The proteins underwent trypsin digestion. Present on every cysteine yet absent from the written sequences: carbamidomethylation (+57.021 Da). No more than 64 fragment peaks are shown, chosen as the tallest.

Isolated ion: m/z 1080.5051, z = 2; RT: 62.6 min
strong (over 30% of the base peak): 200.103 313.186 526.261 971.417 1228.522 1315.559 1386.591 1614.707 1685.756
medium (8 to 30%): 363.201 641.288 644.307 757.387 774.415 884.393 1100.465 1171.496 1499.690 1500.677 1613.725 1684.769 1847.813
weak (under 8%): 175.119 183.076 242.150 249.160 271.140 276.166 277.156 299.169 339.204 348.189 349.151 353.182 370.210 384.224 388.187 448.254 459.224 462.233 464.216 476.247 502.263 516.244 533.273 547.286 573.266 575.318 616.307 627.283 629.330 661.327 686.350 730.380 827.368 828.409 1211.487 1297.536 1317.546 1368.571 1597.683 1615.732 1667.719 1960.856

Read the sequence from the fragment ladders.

At charge 2+, a precursor m/z of 1080.5051 gives a neutral mass of 2158.996 Da.

Reading from the C-terminal end, the y series starts at water plus a proton (19.018):
y1 175.119: +156.101 = R
y2 276.166: +101.047 = T
y3 363.201: +87.035 = S
y4 526.261: +163.060 = Y
y5 641.288: +115.027 = D
y6 827.368: +186.080 = W
y7 884.393: +57.025 = G
y8 971.417: +87.024 = S
y9 1100.465: +129.048 = E
y10 1171.496: +71.031 = A
y11 1228.522: +57.026 = G
y12 1315.559: +87.037 = S
y13 1386.591: +71.032 = A
y14 1499.690: +113.099 = L/I
y15 1613.725: +114.035 = N
y16 1684.769: +71.044 = A
y17 1847.813: +163.044 = Y
MH+ minus the last y ion: 312.19 = tentatively R + R

With a proton (1.007) as the starting point, the b ladder from the N-terminus reads:
b2 200.103: +199.096 = perhaps A + Q (order unknown)
b3 313.186: +113.083 = L/I
b4 476.247: +163.061 = Y
b5 547.286: +71.039 = A
b6 661.327: +114.041 = N
b7 774.415: +113.088 = L/I

Partial sequence: <gap 199.096>LYANLASGAESGWDYSTR. L stands for leucine or isoleucine, which have the same mass.

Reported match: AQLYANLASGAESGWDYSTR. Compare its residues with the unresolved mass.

199.096 Da is AQ, whose residues add up to 199.096.
The whole peptide comes to 2158.992 Da, against 2158.996 measured.

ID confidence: 99%
Interpreted peaks: 175.12 is y1, 276.17 is y2, 363.20 is y3, 526.26 is y4, 641.29 is y5, 827.37 is y6, 884.39 is y7, 971.42 is y8, 1100.47 is y9, 1171.50 is y10, 1228.52 is y11, 1315.56 is y12, 1386.59 is y13, 1499.69 is y14, 1613.73 is y15, 1684.77 is y16, 1847.81 is y17, 200.10 is b2, 313.19 is b3, 476.25 is b4, 547.29 is b5, 661.33 is b6, 774.42 is b7, 1211.49 is y11-NH3, 1297.54 is y12-H2O, 1368.57 is y13-H2O, 1667.72 is y16-NH3, 183.08 is b2-NH3, 459.22 is b4-NH3, 644.31 is b6-NH3, 757.39 is b7-NH3, 828.41 is b8-NH3, 448.25 is a4, 242.15 is int. QL, 249.16 is int. LY-CO, 277.16 is int. LY, 299.17 is int. ANL, 348.19 is int. LYA, 349.15 is int. YAN, 370.21 is int. ANLA, 462.23 is int. LYAN